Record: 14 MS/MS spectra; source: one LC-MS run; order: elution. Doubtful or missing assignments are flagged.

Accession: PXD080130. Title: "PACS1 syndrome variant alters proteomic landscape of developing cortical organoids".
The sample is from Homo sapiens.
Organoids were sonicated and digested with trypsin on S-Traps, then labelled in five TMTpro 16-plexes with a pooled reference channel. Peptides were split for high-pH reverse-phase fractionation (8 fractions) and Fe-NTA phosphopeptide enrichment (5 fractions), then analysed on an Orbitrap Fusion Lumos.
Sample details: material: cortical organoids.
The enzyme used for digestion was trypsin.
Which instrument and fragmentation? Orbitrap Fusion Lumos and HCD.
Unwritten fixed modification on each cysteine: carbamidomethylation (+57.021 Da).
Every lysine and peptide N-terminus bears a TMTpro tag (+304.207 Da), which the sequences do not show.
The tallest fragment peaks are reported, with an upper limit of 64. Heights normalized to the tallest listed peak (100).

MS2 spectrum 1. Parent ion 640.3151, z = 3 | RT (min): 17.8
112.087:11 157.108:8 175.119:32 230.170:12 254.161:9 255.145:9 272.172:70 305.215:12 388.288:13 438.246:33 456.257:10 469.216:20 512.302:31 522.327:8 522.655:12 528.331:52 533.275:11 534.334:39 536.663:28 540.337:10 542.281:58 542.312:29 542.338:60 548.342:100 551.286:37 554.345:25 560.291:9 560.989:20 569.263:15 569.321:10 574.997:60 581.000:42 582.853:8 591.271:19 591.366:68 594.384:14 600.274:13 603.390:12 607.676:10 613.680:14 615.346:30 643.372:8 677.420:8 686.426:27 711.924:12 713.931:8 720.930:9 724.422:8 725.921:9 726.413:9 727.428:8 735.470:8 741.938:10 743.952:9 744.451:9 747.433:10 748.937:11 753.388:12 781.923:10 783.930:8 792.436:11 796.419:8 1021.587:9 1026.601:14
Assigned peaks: no assignments
Peptide candidates: unassigned
Precursor neutral mass: 1917.923 Da

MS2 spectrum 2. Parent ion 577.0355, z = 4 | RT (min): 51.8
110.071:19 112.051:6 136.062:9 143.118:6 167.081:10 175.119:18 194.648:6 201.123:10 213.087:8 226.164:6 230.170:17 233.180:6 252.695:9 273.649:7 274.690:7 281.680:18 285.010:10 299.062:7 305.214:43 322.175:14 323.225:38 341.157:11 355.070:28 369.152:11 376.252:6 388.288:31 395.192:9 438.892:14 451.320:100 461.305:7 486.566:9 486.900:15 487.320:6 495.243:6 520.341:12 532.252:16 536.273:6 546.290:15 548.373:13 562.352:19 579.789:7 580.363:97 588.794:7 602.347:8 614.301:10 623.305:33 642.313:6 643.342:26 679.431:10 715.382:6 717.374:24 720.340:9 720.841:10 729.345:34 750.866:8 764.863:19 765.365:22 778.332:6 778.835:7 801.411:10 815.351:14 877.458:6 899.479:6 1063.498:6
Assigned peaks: 451.320 = y1 | 580.363 = y2 | 305.214 = intact tag | 729.345 = b12-H3PO4^2 | 623.305 = b10-H3PO4^2 | 765.365 = b13-H3PO4^2 13C | 110.071 = imm H | 562.352 = y2-H2O | 764.863 = b13-H3PO4^2 | 281.680 = y2-H2O^2 | 532.252 = b8^2 | 369.152 = int. SGHS | 679.431 = y3 | 213.087 = int. PD | 778.835 = b12^2 13C | 579.789 = b9-H2O^2 | 588.794 = b9^2 | 778.332 = b12^2 | 226.164 = y1^2 | 1063.498 = b8
Peptide candidates:
1. SSGHSSSELS[Phospho]PDAVEK	fairly confident
Precursor error: -0.1 ppm
From protein: Serine/arginine repetitive matrix protein 2 (SRRM2, Q9UQ35)
Precursor neutral mass: 2304.113 Da

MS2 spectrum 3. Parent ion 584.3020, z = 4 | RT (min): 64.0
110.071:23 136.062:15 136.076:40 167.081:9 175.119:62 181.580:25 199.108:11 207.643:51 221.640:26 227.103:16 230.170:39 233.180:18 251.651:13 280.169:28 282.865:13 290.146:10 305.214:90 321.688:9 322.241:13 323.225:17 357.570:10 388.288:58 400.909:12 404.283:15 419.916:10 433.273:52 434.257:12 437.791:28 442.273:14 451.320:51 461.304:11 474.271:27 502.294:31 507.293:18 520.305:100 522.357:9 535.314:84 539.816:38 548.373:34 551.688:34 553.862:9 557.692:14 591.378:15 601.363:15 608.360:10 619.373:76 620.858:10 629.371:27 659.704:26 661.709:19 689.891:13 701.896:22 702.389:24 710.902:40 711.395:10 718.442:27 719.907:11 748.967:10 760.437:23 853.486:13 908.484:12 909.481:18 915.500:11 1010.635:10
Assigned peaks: 520.305 = b2 | 305.214 = intact tag | 619.373 = b3 | 175.119 = y1 | 433.273 = b1 | 136.076 = imm Y | 502.294 = b2-H2O | 280.169 = y4^2 | 718.442 = b4 | 591.378 = a3 | 601.363 = b3-H2O | 290.146 = y2 | 321.688 = y5-H3PO4^2
Peptide candidates:
1. QSVVY[Phospho]GGKST[Phospho]IRDR	tentative
2. QSVVYGGKS[Phospho]T[Phospho]IRDR	tentative
3. QSVVY[Phospho]GGKS[Phospho]TIRDR	doubtful
The peaks do not settle the modification site.
From protein: U4/U6 small nuclear ribonucleoprotein Prp31 (PRPF31, Q8WWY3)
Precursor neutral mass: 2333.179 Da

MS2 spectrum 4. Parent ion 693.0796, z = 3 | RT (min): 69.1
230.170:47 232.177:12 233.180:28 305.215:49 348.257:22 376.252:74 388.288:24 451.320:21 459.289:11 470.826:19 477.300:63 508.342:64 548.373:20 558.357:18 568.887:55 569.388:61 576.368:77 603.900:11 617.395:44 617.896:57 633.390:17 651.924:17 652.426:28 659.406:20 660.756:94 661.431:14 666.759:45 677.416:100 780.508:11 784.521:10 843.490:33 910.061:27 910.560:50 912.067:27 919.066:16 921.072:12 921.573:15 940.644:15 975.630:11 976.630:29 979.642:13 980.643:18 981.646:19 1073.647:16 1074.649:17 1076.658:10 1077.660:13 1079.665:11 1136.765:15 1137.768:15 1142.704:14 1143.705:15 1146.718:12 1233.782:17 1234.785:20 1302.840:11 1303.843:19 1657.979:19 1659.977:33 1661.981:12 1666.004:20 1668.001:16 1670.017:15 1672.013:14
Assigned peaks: 677.416 = b4 | 576.368 = b3 | 376.252 = b1 | 508.342 = y2 | 477.300 = b2 | 569.388 = y5^2 13C | 568.887 = y5^2 | 305.215 = intact tag | 843.490 = b6-H3PO4 | 348.257 = a1 | 451.320 = y1 | 548.373 = a3 | 659.406 = b4-H2O | 470.826 = y3^2 | 558.357 = b3-H2O | 651.924 = y7-H3PO4^2 | 1137.768 = y5 13C | 940.644 = y3 | 1136.765 = y5 | 459.289 = b2-H2O | 1302.840 = y7-H3PO4
Peptide candidates:
1. ATVTPS[Phospho]PVKGK	confident
Precursor error: +0.2 ppm
From protein: Nuclear ubiquitous casein and cyclin-dependent kinase substrate 1 (NUCKS1, Q9H1E3)
Precursor neutral mass: 2076.217 Da

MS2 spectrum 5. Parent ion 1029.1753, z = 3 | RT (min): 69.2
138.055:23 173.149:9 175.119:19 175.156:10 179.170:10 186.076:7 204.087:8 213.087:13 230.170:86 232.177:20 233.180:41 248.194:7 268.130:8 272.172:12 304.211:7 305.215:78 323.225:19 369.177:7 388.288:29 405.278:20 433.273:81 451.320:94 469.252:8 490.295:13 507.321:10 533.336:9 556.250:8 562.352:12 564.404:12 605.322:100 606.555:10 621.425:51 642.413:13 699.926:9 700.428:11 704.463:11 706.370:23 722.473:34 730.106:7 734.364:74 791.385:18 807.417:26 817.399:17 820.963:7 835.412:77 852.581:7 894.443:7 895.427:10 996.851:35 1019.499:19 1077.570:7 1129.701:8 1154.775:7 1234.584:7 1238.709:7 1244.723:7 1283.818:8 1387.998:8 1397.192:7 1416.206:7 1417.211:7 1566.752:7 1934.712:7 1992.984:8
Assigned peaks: 605.322 = b3 | 451.320 = y1 | 433.273 = b1 | 305.215 = intact tag | 835.412 = b5 | 734.364 = b4 | 621.425 = y3 | 722.473 = y4 | 807.417 = a5 | 706.370 = a4 | 405.278 = a1 | 1019.499 = b7 | 817.399 = b5-H2O | 642.413 = y6^2 | 490.295 = b2 | 562.352 = int. EK | 564.404 = y2 | 700.428 = y7^2 13C | 704.463 = y4-H2O | 699.926 = y7^2 | 1283.818 = y6 | 1234.584 = b9 | 1154.775 = y5
Peptide candidates:
1. QGDETPSTNNGS[Phospho]DDEKTGLK	fairly confident
2. QGDETPST[Phospho]NNGSDDEKTGLK	doubtful
The peaks do not settle the modification site.
Precursor error: -1.0 ppm
From protein: Rab GTPase-activating protein 1 (RABGAP1, Q9Y3P9)
Precursor neutral mass: 3084.504 Da

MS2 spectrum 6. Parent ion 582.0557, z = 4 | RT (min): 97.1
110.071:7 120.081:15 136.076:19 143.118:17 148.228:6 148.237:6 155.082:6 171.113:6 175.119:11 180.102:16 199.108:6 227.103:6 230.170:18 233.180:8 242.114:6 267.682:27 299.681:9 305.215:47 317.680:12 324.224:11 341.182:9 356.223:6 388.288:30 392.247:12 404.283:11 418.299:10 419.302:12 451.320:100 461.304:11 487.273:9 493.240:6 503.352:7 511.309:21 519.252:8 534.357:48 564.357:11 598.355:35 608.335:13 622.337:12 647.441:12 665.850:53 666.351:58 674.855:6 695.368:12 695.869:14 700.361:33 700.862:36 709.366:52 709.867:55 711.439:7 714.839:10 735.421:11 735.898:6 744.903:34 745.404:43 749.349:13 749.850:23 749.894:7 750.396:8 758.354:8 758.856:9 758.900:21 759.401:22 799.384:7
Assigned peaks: 451.320 = y1 | 666.351 = b9-H3PO4^2 13C | 709.867 = b10-H3PO4^2 13C | 665.850 = b9-H3PO4^2 | 709.366 = b10-H3PO4^2 | 534.357 = y2-CH4SO | 305.215 = intact tag | 598.355 = y2 | 267.682 = y2-CH4SO^2 | 749.850 = b10-H2O^2 13C | 759.401 = b11-H3PO4^2 13C | 758.900 = b11-H3PO4^2 | 608.335 = b8-H3PO4^2 | 749.349 = b10-H2O^2 | 392.247 = b1 | 647.441 = y3-CH4SO | 324.224 = y3-CH4SO^2 | 714.839 = b9^2 | 487.273 = b6-H3PO4^2 | 299.681 = y2^2 | 758.856 = b10^2 13C | 758.354 = b10^2 | 711.439 = y3 | 356.223 = y3^2
Peptide candidates:
1. SVS[Phospho]QERLEDSVLM[Oxidation]K	fairly confident
Precursor error: -0.3 ppm
From protein: Rho GTPase-activating protein 21 (ARHGAP21, Q5T5U3)
Precursor neutral mass: 2324.194 Da

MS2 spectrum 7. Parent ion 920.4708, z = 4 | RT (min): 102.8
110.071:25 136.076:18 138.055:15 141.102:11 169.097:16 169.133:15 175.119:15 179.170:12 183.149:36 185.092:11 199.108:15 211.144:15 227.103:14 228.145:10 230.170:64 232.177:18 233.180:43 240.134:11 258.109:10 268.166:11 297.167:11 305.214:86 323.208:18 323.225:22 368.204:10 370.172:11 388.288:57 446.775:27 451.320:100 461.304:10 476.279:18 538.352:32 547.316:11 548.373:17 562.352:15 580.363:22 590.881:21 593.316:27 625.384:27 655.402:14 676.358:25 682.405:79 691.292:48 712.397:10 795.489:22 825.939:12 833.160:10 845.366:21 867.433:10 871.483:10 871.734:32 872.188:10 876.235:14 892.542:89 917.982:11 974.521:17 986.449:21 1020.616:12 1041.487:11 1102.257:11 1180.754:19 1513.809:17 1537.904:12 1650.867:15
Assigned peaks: 451.320 = y1 | 305.214 = intact tag | 676.358 = b4 | 580.363 = y2 | 590.881 = y5^2 | 1180.754 = y5 | 476.279 = b2 | 562.352 = y2-H2O | 655.402 = y6^2 | 1537.904 = y8 | 547.316 = b3 | 833.160 = y14^3
Peptide candidates:
1. GNAEGS[Phospho]S[Phospho]DEEGKLVIDEPAKEK	fairly confident
Precursor error: -1.2 ppm
From protein: Hepatoma-derived growth factor (HDGF, P51858)
Precursor neutral mass: 3677.854 Da

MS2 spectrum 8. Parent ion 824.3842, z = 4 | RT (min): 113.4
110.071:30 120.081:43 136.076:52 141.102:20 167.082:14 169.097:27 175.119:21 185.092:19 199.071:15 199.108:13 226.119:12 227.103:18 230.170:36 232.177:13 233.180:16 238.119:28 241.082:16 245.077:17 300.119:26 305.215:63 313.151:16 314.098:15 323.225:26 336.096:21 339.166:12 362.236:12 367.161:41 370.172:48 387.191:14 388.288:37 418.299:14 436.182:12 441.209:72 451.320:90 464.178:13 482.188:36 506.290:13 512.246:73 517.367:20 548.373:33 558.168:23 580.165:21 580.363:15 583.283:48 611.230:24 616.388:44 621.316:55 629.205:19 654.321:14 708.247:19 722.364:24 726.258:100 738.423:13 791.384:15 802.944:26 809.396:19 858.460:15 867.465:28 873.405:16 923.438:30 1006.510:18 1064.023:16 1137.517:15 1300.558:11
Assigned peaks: 451.320 = y1 | 305.215 = intact tag | 621.316 = b4 | 136.076 = imm Y | 616.388 = y8-H3PO4^2 | 120.081 = imm F | 923.438 = b7 | 867.465 = y12-H3PO4^2 | 802.944 = y11-H3PO4^2 | 722.364 = b5 | 809.396 = b6 | 1006.510 = y14-H3PO4^2 | 1064.023 = y15-H3PO4^2 | 791.384 = b6-H2O | 580.363 = y2 | 464.178 = int. SNFD | 738.423 = y10-H3PO4^2 | 506.290 = b3 | 362.236 = b1 | 1300.558 = b10
Peptide candidates:
1. GSGDTSNFDDYEEEDIRVSIT[Phospho]EK	leaning
2. GSGDTSNFDDYEEEDIRVS[Phospho]ITEK	doubtful
The peaks do not settle the modification site.
From protein: cAMP-dependent protein kinase catalytic subunit beta (PRKACB, P22694)
Precursor neutral mass: 3293.508 Da

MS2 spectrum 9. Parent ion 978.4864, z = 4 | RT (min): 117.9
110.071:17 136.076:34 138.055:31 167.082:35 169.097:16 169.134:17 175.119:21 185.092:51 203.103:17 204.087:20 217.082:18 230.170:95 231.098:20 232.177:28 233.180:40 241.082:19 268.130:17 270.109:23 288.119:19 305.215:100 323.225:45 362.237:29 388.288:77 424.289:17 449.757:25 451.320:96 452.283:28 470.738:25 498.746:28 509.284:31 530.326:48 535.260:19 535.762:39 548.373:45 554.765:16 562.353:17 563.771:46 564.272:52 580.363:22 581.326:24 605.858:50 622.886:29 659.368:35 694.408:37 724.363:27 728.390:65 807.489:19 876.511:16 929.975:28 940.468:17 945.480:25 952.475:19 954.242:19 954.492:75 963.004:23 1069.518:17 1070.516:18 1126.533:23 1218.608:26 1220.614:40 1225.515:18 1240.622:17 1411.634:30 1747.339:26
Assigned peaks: 305.215 = intact tag | 451.320 = y1 | 605.858 = b6^2 | 694.408 = y3 | 136.076 = imm Y | 622.886 = y8-H3PO4^2 | 452.283 = b1 | 945.480 = b12^2 | 270.109 = int. PGD | 580.363 = y2 | 807.489 = y4 | 424.289 = a1 | 562.353 = y2-H2O | 876.511 = y5-H3PO4
Peptide candidates:
1. FKGPGDTSNFDDYEEEEIRVS[Phospho]INEK	fairly confident
Precursor error: +0.9 ppm
From protein: cAMP-dependent protein kinase catalytic subunit alpha (PRKACA, P17612)
Precursor neutral mass: 3909.916 Da

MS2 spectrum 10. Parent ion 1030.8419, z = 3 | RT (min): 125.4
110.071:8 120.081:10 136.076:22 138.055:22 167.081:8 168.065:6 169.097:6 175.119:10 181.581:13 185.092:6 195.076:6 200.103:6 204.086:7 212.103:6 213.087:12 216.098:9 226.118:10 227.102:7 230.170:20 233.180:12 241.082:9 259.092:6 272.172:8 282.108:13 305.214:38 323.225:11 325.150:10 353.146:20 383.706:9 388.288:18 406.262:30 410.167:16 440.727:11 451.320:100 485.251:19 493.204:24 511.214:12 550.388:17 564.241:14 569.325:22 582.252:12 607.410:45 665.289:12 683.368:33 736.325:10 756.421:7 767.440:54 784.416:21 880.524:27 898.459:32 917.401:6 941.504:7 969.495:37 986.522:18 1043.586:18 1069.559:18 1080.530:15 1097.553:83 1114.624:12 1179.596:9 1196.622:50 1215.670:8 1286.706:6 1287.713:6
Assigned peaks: 451.320 = y1 | 1097.553 = b7 | 767.440 = y4 | 1196.622 = b8 | 607.410 = y3 | 305.214 = intact tag | 969.495 = b6 | 683.368 = b3 | 898.459 = b5 | 406.262 = b1 | 880.524 = y5 | 493.204 = int. YNTN | 569.325 = b2 | 136.076 = imm Y | 784.416 = b4 | 1043.586 = y6 | 1069.559 = a7 | 550.388 = y2 | 1080.530 = b7-NH3 | 1114.624 = y7 | 213.087 = int. PD | 1179.596 = b8-NH3 | 216.098 = int. NT | 1215.670 = y8 | 941.504 = a6 | 756.421 = a4 | 185.092 = int. PD-CO | 1287.713 = y9 13C | 1286.706 = y9 | 200.103 = int. AQ
Peptide candidates:
1. TYNTNAQVPDS[Phospho]AGTATAYLCGVK	leaning
2. TYNTNAQVPDSAGT[Phospho]ATAYLCGVK	doubtful
The peaks do not settle the modification site.
From protein: Alkaline phosphatase, tissue-nonspecific isozyme (ALPL, P05186)
Precursor neutral mass: 3089.504 Da

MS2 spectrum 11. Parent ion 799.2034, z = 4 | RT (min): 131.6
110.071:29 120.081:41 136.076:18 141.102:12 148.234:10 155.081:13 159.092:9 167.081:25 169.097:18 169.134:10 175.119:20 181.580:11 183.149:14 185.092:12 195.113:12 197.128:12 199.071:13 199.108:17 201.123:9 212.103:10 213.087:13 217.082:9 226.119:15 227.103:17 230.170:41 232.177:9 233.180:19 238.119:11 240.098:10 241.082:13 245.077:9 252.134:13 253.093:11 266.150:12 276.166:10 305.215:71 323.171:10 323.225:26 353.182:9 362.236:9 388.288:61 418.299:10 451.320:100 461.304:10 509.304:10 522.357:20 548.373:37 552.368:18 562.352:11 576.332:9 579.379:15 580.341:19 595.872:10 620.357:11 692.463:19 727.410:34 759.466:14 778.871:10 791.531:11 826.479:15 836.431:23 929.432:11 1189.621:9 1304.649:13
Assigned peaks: 451.320 = y1 | 305.215 = intact tag | 120.081 = imm F | 727.410 = b4 | 110.071 = imm H | 580.341 = b3 | 692.463 = y3 | 826.479 = b5 | 579.379 = y2 | 1304.649 = b9 | 929.432 = b14^2 | 562.352 = y2-NH3 | 791.531 = y4 | 778.871 = b11^2 | 509.304 = b2 | 1189.621 = b8 | 362.236 = b1
Peptide candidates:
1. GFAFVTFDDHDSVDKIVIQK	fairly confident
Precursor error: +6.4 ppm
Precursor neutral mass: 3192.784 Da

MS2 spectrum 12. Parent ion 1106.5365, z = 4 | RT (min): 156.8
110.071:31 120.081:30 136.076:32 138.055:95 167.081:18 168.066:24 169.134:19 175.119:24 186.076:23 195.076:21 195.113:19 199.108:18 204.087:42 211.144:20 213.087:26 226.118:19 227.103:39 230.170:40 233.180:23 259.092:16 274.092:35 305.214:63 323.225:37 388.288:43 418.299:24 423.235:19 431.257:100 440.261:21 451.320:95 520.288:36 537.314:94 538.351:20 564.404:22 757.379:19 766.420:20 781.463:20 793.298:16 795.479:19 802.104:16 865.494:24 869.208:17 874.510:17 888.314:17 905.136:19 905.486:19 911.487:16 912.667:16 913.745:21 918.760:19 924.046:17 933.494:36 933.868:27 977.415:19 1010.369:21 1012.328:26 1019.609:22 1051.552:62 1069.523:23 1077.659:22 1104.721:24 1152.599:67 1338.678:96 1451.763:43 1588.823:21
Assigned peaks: 451.320 = y1 | 305.214 = intact tag | 120.081 = imm F | 418.299 = b1 | 1069.523 = y15^2 | 564.404 = y2
Peptide candidates:
1. LLQDS[Phospho]LGGNSQTIMIACVSPSDRDFMETLNT[Phospho]LK	doubtful
2. LLQDS[Phospho]LGGNSQTIMIACVS[Phospho]PSDRDFMETLNTLK	doubtful
3. LLQDS[Phospho]LGGNSQTIMIACVSPSDRDFMET[Phospho]LNTLK	doubtful
The peaks do not settle the modification site.
Precursor neutral mass: 4422.117 Da

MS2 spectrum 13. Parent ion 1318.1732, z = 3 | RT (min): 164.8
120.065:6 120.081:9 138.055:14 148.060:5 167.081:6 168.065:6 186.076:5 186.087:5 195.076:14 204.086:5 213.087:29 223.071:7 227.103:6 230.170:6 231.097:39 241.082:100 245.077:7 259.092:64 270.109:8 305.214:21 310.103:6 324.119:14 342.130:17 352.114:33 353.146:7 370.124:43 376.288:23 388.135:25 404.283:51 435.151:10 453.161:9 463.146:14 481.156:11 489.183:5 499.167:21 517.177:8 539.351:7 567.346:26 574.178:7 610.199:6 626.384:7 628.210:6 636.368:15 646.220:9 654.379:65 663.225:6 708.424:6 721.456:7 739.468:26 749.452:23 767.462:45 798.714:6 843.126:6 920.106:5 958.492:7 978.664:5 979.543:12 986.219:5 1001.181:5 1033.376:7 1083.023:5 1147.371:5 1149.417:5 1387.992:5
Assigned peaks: 654.379 = b3 | 404.283 = b1 | 767.462 = b4 | 370.124 = int. EEE-H2O | 231.097 = y2-H2O | 567.346 = b2 | 739.468 = a4 | 388.135 = int. EEE | 376.288 = a1 | 749.452 = b4-H2O | 305.214 = intact tag | 636.368 = b3-H2O | 979.543 = b6 | 120.081 = imm F | 270.109 = int. PDG | 517.177 = int. EEEE | 539.351 = a2 | 626.384 = a3 | 120.065 = y1 | 489.183 = y4-H2O
Peptide candidates:
1. VYSLPDGT[Phospho]FSSDEDEEEEEEEEEEEEEEET	doubtful
2. VYSLPDGTFS[Phospho]SDEDEEEEEEEEEEEEEEET	doubtful
3. VYSLPDGTFSS[Phospho]DEDEEEEEEEEEEEEEEET	doubtful
4. VYSLPDGTFSSDEDEEEEEEEEEEEEEEET[Phospho]	doubtful
The peaks do not settle the modification site.
Precursor neutral mass: 3951.498 Da

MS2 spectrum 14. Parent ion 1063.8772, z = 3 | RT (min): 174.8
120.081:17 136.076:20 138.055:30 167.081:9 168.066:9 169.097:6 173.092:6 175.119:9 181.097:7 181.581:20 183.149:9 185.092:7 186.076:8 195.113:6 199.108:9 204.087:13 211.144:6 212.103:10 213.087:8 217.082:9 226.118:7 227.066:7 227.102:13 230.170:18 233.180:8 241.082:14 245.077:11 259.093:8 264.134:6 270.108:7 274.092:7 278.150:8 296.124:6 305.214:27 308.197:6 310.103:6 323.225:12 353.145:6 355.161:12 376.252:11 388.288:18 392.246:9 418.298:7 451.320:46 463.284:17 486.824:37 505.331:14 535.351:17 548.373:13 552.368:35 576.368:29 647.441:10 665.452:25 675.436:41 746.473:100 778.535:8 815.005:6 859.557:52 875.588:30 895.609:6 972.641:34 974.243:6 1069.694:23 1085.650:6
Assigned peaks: 746.473 = b5 | 859.557 = b6 | 451.320 = y1 | 675.436 = b4 | 486.824 = y6^2 | 552.368 = y2 | 972.641 = y6 | 875.588 = y5 | 576.368 = b3 | 305.214 = intact tag | 665.452 = y3 | 1069.694 = y7 | 535.351 = y7^2 | 463.284 = b2 | 241.082 = int. EE-H2O | 548.373 = a3 | 227.102 = int. PE | 355.161 = int. PEQ | 376.252 = b1 | 647.441 = y3-H2O | 183.149 = int. LP-CO | 199.108 = int. PE-CO | 217.082 = int. SE | 259.093 = int. EE | 778.535 = y4 | 308.197 = int. PPL | 211.144 = int. LP | 195.113 = int. PP | 1085.650 = b8
Peptide candidates:
1. ASLVALPEQT[Phospho]ASEEET[Phospho]PPPLLTK	tentative
2. ASLVALPEQTAS[Phospho]EEET[Phospho]PPPLLTK	doubtful
3. ASLVALPEQT[Phospho]AS[Phospho]EEETPPPLLTK	doubtful
The peaks do not settle the modification site.
From protein: Apoptotic chromatin condensation inducer in the nucleus (ACIN1, Q9UKV3)
Precursor neutral mass: 3188.610 Da